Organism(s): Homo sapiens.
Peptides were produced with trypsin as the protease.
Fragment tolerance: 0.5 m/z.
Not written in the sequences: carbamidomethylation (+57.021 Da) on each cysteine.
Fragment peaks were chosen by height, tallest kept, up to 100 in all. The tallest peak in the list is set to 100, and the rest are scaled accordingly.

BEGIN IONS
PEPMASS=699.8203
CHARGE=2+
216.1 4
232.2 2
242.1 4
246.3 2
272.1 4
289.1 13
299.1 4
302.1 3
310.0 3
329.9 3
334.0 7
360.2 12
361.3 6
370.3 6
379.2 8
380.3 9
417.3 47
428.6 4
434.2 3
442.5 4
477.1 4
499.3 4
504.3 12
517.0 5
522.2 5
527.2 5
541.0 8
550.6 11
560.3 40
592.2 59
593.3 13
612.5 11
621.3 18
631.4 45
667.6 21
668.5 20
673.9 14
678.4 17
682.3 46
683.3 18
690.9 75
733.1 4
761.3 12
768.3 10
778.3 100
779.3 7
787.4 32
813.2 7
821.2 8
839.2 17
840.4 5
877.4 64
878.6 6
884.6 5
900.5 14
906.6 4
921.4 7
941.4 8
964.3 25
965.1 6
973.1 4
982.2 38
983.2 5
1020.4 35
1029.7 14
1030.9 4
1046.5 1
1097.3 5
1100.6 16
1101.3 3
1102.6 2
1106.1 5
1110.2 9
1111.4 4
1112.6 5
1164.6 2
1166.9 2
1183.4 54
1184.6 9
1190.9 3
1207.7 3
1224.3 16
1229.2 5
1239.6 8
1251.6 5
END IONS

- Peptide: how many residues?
  Length: 11 residues.

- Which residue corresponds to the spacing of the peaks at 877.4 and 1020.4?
  Gap 143.0: glutamate (E) with methylation, residue mass 143.1.

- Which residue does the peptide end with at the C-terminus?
  Arginine (R).

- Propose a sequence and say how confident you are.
  SQYE(me)VM(ox)AE(me)QNR - good

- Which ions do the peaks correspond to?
  289.1 y(2), 417.3 y(3), 560.3 y(4), 631.4 y(5), 778.3 y(6), 877.4 y(7), 1020.4 y(8), 1183.4 y(9), 592.2 y(9)^2, 216.1 b(2), 379.2 b(3), 522.2 b(4), 621.3 b(5), 768.3 b(6), 839.2 b(7), 982.2 b(8), 1224.3 b(10), 272.1 y(2)-NH3, 761.3 y(6)-NH3, 504.3 b(4)-H2O, 821.2 b(7)-H2O, 964.3 b(8)-H2O, 690.9 precursor-H2O^2, 779.3 y(6) 13C, 840.4 b(7) 13C, 983.2 b(8) 13C, 1184.6 y(9) 13C

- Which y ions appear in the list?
  y2, y3, y4, y5, y6, y7, y8 and y9.

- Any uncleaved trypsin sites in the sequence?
  Missed cleavages: none.